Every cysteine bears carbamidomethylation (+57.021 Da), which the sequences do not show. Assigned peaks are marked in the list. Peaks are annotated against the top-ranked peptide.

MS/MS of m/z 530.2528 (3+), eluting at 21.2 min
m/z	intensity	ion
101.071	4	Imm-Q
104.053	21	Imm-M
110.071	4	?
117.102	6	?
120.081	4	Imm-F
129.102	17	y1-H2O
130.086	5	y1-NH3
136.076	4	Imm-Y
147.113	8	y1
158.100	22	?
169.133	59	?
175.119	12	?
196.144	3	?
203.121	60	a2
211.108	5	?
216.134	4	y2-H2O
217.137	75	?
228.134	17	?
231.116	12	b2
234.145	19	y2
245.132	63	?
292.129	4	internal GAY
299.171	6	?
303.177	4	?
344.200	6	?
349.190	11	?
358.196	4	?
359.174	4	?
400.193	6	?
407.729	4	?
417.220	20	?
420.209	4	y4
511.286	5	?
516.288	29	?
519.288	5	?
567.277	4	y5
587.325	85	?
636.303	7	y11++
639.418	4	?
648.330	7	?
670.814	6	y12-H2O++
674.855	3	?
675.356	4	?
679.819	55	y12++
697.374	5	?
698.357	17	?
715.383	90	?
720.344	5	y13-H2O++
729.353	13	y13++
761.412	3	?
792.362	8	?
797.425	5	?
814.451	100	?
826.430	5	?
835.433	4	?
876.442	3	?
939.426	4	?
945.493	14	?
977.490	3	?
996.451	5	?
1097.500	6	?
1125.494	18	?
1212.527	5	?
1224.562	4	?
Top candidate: MVSGAYRQEFGESK
ID confidence: confident, 99%
Mods: none
Monoisotopic mass: 1587.7351 Da
Matched intensity: 25%
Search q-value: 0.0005
Protein match: Methylmalonyl-CoA mutase, mitochondrial (MMUT, P22033)
Position in protein: 582-595
Protein's organism: Homo sapiens
Residues whose order the peaks leave open: G4-E9, G11-E12
Probable co-eluting peptide: LMVQAVNQR [z=2] - y1 175.12, b2 245.13, y2 303.18, b3 344.20, y3 417.22, y4 516.29, y5 587.33, y6 715.38, y7 814.45, y8 945.49

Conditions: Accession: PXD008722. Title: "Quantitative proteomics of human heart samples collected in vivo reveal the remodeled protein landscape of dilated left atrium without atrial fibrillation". Sample organism: Homo sapiens. Experimental condition: material: right atrium biopsy; clinical group: mitral valve regurgitation; fraction: 6. Digestion of the proteins employed trypsin. For these measurements the instrument was Q Exactive and fragmentation was done by HCD.